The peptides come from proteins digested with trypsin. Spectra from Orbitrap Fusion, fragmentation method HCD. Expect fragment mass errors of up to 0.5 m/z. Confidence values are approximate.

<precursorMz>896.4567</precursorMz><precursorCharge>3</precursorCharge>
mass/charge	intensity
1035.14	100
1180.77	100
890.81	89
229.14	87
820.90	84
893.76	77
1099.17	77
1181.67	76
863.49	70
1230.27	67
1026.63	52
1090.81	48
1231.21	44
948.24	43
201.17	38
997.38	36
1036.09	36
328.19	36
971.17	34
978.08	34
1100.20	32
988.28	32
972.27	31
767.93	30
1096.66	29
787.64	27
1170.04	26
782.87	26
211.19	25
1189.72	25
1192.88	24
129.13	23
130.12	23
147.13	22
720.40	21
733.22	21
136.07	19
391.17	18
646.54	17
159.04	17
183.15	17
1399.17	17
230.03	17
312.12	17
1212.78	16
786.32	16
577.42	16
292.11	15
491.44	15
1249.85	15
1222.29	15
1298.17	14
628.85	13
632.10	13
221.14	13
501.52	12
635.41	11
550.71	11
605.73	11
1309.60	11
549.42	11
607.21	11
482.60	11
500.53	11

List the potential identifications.
1. VEVYQQQIEMEKLNHQGELMLK (prob. 99%)

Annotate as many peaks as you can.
[(129.13, "y1-H2O"), (136.07, "imm Y"), (147.13, "y1"), (201.17, "a2"), (211.19, "b2-H2O"), (229.14, "b2"), (328.19, "b3"), (391.17, "y3"), (491.44, "b4"), (720.40, "y12++"), (733.22, "y18+++"), (786.32, "y13++"), (787.64, "y19+++"), (863.49, "y21+++"), (890.81, "precursor-H2O+++"), (971.17, "y16++"), (988.28, "b8"), (1035.14, "y17++"), (1099.17, "y18++"), (1180.77, "y19++"), (1230.27, "y20++")]

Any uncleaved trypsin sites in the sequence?
missed=1; after K12.